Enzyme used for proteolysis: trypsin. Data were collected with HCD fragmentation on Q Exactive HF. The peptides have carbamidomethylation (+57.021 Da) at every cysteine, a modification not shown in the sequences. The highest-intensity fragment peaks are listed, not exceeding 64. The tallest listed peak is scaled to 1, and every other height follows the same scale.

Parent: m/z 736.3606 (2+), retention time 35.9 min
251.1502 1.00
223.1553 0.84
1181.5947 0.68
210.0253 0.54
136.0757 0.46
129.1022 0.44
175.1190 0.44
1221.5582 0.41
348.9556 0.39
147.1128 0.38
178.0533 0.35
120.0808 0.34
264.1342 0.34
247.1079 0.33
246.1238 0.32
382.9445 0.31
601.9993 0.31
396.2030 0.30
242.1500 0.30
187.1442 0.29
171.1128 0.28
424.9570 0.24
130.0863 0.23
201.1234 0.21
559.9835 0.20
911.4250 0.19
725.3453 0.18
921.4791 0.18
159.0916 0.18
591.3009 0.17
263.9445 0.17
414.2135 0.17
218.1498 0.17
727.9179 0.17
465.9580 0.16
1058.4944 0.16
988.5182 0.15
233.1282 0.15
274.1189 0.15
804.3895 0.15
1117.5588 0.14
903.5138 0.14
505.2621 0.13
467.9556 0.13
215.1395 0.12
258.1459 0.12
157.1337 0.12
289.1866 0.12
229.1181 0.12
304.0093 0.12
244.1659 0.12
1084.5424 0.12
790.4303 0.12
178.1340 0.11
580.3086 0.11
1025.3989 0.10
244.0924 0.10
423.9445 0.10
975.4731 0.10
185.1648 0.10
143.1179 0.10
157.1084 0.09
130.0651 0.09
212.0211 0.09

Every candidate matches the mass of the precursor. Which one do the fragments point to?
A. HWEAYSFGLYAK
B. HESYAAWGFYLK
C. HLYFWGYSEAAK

C, that is, HLYFWGYSEAAK. b and y ions with a match: 2 for A, 1 for B and 11 for C.

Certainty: 0.90
Assigned peaks: y1 147.1128, y2 218.1498, y3 289.1866, y5 505.2621, y7 725.3453, y8 911.4250, y9 1058.4944, y10 1221.5582, b2 251.1502, b3 414.2135, b6 804.3895, y1-H2O 129.1022, y1-NH3 130.0863, y2-NH3 201.1234, b3-H2O 396.2030, a2 223.1553, imm F 120.0808, imm Y 136.0757, imm W 159.0916